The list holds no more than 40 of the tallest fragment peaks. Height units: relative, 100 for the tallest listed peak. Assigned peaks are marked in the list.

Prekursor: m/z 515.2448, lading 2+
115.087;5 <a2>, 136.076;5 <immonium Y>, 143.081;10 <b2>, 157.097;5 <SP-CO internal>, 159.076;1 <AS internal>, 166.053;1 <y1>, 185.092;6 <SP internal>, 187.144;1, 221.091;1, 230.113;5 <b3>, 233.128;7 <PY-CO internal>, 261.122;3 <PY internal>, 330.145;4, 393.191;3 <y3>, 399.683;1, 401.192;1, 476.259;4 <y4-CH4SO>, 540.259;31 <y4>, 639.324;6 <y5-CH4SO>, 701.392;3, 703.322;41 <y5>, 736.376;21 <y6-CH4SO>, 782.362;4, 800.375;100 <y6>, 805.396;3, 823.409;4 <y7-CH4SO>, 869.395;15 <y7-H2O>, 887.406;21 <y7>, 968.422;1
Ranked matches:
1. AASPYFRAM[Oxidation] (99%)
Mods: oxidation on M9
Chemical formula: C46H68N12O13S
Monoisotopic mass: 1028.4750 Da
Intensity explained: 94%
Cleavages seen: 6 of 8
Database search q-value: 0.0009
Taxon: Homo sapiens
Observed mass: 1028.475 Da
Order taken from the database: R7-A8

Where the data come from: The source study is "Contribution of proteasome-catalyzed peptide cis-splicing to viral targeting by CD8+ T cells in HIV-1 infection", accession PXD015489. Taxonomy: Homo sapiens. Protease: none. The spectra were recorded on Orbitrap Fusion Lumos.